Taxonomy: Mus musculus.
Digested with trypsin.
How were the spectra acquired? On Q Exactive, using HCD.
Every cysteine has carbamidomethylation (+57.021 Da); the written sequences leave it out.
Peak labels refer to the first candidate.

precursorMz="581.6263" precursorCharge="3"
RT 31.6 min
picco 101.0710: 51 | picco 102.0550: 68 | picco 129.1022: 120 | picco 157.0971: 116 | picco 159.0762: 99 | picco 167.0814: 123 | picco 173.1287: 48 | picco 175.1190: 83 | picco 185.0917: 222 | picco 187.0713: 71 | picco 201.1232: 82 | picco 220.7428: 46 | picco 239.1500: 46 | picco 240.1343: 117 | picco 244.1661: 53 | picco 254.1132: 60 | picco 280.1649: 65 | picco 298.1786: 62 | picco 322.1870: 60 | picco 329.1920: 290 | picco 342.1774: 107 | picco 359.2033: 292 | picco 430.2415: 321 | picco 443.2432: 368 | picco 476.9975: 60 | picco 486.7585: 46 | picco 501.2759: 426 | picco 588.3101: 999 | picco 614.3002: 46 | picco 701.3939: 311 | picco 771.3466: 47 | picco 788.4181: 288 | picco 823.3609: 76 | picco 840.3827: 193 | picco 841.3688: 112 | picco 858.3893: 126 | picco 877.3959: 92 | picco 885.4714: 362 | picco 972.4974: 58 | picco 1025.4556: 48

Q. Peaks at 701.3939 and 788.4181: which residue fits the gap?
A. Gap of 87.0242 observed, consistent with residue mass 87.0320 for serine (S).

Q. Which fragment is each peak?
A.
175.1190 → y1 +R
359.2033 → y3 +PS
430.2415 → y4 +A
501.2759 → y5 +A
588.3101 → y6 +S
701.3939 → y7 +L
788.4181 → y8 +S
885.4714 → y9 +P
443.2432 → y9 2+
972.4974 → y10 +S
486.7585 → y10 2+
858.3893 → b9
342.1774 → y3-NH3
239.1500 → b2-H2O
240.1343 → b2-NH3
185.0917 → b3-NH3 2+
840.3827 → b9-H2O
841.3688 → b9-NH3
1025.4556 → b11-NH3
101.0710 → a1
159.0762 → int AS
173.1287 → int SL-CO
187.0713 → int EG
201.1232 → int SL
102.0550 → imm. E

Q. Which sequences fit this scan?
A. QKEGAEGASPSLSAAPSR
Certainty: very strong

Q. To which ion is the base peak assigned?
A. m/z 588.3101 is labelled y6, which refers to the last 6 residues (SAAPSR), charge 1+.